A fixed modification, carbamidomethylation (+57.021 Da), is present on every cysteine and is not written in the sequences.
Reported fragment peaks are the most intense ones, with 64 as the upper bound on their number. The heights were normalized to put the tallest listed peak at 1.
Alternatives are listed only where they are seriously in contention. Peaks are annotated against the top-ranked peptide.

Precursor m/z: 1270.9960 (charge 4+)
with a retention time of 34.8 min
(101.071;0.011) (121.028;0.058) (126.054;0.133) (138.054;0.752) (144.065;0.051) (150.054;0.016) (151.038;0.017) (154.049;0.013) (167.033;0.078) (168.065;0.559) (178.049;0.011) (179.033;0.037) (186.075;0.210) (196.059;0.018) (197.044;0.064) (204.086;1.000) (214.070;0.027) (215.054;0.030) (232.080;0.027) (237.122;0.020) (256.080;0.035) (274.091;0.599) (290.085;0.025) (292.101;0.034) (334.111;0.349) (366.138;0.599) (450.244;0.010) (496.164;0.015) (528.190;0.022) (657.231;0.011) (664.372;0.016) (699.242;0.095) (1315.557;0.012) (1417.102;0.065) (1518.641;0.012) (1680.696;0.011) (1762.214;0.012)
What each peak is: none made
First choice: no confident match
Neutral mass: 5079.955 Da

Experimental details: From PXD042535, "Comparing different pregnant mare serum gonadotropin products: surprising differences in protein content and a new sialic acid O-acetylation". Organism of origin: Equus caballus. Sample details: material: pregnant mare serum gonadotropin product; product: company B. The proteins underwent trypsin digestion. The instrument used was Q Exactive.